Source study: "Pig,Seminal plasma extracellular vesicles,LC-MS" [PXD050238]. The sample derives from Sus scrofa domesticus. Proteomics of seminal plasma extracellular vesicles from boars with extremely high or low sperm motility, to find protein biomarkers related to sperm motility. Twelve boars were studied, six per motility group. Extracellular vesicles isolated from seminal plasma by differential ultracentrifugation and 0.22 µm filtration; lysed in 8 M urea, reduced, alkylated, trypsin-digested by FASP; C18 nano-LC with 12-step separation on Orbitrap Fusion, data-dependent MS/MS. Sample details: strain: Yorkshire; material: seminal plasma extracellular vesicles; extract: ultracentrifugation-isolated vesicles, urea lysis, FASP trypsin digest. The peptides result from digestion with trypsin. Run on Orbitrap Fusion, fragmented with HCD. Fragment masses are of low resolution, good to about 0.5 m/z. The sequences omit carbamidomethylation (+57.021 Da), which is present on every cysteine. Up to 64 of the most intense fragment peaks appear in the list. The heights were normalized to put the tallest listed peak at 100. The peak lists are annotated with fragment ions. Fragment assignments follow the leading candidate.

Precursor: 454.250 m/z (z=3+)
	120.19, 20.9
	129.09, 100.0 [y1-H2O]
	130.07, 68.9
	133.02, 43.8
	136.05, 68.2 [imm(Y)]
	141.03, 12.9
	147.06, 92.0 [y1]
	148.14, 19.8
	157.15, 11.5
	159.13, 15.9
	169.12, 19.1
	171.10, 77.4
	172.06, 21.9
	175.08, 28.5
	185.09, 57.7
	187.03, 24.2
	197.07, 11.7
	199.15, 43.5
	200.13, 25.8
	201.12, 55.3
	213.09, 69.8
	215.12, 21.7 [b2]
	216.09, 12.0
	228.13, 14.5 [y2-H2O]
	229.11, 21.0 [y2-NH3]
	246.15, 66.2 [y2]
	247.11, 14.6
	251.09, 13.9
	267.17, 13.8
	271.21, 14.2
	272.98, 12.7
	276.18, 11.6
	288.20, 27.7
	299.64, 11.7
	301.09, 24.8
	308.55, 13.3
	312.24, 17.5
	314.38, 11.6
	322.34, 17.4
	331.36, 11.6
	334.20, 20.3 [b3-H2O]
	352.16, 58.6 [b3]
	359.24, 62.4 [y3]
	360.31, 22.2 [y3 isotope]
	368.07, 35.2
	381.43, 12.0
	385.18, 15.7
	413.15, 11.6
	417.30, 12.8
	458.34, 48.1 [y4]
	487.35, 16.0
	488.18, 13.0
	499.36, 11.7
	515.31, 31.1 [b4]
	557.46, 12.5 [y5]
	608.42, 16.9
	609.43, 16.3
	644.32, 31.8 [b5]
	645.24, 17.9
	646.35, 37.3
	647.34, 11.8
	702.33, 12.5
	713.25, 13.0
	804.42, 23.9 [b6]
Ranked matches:
* TLHYECVVLVK (prob. 99%)
Modifications: only the fixed ones; Theoretical neutral mass: 1359.7221 Da; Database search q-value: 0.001; Protein's organism: Sus scrofa; Order taken from the database: T1-L2